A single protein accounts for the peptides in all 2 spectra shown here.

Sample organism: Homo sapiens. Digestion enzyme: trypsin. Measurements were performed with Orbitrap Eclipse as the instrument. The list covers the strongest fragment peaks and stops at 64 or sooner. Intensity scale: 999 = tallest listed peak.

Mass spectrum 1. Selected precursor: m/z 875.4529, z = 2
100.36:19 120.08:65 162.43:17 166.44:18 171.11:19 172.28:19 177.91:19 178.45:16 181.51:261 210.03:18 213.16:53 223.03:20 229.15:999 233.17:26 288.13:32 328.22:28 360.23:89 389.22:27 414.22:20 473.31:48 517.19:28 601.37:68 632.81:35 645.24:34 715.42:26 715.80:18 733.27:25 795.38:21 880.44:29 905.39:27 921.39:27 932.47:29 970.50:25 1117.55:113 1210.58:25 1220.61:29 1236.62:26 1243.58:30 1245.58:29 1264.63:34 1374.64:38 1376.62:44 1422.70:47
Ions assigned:
m/z 229.15: y2 +PL
m/z 328.22: y3 +V
m/z 213.16: b2 +VI
m/z 360.23: b3 +F
m/z 473.31: b4 +L
m/z 601.37: b5 +Q
m/z 715.42: b7 +GG
m/z 932.47: b9 +GC(+57.02)
m/z 1117.55: b11 +GQ
m/z 1264.63: b12 +F
m/z 1422.70: b14 +SA
m/z 1236.62: a12
m/z 171.11: internal AV
m/z 389.22: internal FLQ
m/z 120.08: immonium F
Candidate: VIFLQGGGC(+57.02)GQFSAVPL
Chance of being right: 0.99

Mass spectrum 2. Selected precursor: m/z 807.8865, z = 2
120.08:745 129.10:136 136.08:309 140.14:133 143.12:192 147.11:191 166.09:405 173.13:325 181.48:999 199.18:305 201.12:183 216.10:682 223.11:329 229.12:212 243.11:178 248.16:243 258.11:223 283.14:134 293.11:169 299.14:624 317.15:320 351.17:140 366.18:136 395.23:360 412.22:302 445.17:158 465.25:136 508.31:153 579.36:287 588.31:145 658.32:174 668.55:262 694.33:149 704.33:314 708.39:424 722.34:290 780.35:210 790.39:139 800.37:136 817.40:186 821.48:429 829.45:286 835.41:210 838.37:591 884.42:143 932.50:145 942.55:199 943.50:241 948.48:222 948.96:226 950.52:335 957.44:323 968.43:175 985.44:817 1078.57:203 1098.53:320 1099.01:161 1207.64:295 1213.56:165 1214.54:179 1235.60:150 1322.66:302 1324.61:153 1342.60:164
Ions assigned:
m/z 166.09: y1 +F
m/z 223.11: y2 +G
m/z 351.17: y3 +Q
m/z 780.35: y7
m/z 216.10: b2 +SQ
m/z 317.15: b3 +T
m/z 722.34: b6 +IYE
m/z 835.41: b7 +I
m/z 299.14: b3-H2O
m/z 412.22: b4-H2O
m/z 704.33: b6-H2O
m/z 817.40: b7-H2O
m/z 445.17: internal DNSQ
m/z 120.08: immonium F
m/z 136.08: immonium Y
Candidate: SQTIYEIIDNSQGF
Chance of being right: 0.99

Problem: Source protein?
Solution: Phosphoserine aminotransferase (PSAT1, Q9Y617).

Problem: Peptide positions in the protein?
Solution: VIFLQGGGCGQFSAVPL (72-88), SQTIYEIIDNSQGF (275-288).

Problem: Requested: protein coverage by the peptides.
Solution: 31 of 370 residues, which is 8%.